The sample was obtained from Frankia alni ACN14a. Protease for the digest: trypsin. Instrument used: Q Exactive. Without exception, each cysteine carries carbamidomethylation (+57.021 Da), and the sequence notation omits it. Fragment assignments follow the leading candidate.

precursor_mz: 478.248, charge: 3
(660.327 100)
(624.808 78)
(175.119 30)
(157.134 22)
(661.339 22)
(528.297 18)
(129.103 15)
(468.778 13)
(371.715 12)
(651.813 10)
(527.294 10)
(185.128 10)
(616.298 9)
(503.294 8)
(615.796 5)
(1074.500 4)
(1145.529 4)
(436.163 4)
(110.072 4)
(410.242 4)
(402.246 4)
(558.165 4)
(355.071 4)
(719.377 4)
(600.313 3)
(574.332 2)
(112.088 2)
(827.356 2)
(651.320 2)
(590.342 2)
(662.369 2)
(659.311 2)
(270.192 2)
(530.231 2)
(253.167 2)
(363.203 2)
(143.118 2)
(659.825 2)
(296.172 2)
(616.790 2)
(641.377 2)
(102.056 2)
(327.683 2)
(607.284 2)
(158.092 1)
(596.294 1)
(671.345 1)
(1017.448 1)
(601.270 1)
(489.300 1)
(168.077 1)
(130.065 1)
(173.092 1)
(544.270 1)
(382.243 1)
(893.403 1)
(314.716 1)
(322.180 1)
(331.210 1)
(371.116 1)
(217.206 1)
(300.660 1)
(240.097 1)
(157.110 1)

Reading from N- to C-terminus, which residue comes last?
Arginine, symbol R.

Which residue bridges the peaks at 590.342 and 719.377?
With a residue mass of 129.043, glutamate (E) matches the gap of 129.035.

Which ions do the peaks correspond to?
175.119 y1, 590.342 y4, 719.377 y5, 596.294 y9^2, 624.808 y10^2, 660.327 y11^2, 185.128 b2, 157.110 y1-18, 158.092 y1-17, 544.270 y8-17^2, 615.796 y10-18^2, 616.298 y10-17^2, 651.320 y11-18^2, 651.813 y11-17^2, 157.134 a2, 102.056 imm(E), 112.088 imm(R-17)

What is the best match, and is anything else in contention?
IAGSNRDETWKR
Conf.: firm, 99%

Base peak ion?
You are looking at y11^2 at m/z 660.327, which corresponds to the last 11 residues (AGSNRDETWKR), charge 2+.

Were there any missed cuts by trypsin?
The chain stayed uncut after R6 and K11, which makes 2.

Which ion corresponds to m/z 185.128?
The annotation at m/z 185.128 is b2, which stands for the first 2 residues (IA), charge 1+.

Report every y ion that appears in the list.
y1, y4, y5, y9, y10 and y11.